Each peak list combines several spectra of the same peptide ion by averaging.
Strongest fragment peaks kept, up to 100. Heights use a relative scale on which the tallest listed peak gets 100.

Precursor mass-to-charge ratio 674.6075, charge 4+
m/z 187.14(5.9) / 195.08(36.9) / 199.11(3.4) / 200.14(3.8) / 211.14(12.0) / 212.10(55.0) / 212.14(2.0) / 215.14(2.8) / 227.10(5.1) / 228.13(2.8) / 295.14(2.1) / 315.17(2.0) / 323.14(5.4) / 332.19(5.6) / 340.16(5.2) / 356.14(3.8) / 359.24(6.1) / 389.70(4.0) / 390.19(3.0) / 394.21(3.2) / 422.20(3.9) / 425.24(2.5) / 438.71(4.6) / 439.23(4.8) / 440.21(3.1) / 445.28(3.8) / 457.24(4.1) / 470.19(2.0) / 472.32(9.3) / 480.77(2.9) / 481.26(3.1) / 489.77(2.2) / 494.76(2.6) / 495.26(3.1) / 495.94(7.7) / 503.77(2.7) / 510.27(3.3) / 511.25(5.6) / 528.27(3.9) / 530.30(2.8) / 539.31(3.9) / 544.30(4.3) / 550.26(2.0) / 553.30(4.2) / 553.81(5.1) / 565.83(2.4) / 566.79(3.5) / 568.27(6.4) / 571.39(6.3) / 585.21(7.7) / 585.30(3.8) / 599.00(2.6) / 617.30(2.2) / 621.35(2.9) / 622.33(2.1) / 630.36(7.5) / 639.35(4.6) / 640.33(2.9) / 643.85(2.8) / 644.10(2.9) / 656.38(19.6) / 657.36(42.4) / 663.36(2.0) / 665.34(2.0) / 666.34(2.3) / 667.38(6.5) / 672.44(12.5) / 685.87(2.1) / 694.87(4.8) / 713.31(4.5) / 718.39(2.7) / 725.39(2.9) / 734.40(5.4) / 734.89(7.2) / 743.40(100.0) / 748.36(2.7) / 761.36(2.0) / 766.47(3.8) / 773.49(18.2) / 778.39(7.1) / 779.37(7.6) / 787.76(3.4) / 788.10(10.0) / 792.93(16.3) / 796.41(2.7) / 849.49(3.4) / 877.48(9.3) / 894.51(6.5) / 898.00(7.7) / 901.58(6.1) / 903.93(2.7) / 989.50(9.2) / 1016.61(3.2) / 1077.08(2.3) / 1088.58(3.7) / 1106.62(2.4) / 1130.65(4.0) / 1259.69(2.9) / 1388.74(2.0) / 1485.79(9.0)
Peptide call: (+57.02)-QMQVGGKDPLVPEENDKTTVIALR
Match probability: 45%
Other candidates: QM(+57.02)QVGGKDPLVPEENDKTTVIALR (confidence 30%); QMQVGGK(+57.02)DPLVPEENDKTTVIALR (confidence 15%); QMQVGGKD(+57.02)PLVPEENDKTTVIALR (confidence 5%)
These differ only in where the modification sits.
From protein: DNA-directed RNA polymerase subunit omega (rpoZ, P0A800); Protein positions: 29-52
Peak labels for the first candidate: 356.14 [internal PEE], 359.24 [y3], 425.24 [internal DPLV], 470.19 [internal PEEN], 472.32 [y4], 495.94 [y13 3+], 565.83 [y10 2+], 571.39 [y5], 585.21 [internal PEEND], 599.00 [y16 3+], 621.35 [y11-H2O 2+], 630.36 [y11 2+], 665.34 [internal PLVPEE], 672.44 [y6], 685.87 [y12-H2O 2+], 694.87 [y12 2+], 713.31 [internal PEENDK], 734.40 [y13-H2O 2+], 734.89 [y13-NH3 2+], 743.40 [y13 2+], 773.49 [y7], 792.93 [y14 2+], 898.00 [y16 2+], 901.58 [y8], 1016.61 [y9], 1130.65 [y10], 1259.69 [y11], 1388.74 [y12], 1485.79 [y13]

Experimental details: The analysed material came from Escherichia coli. The technique used to fragment the peptides was HCD.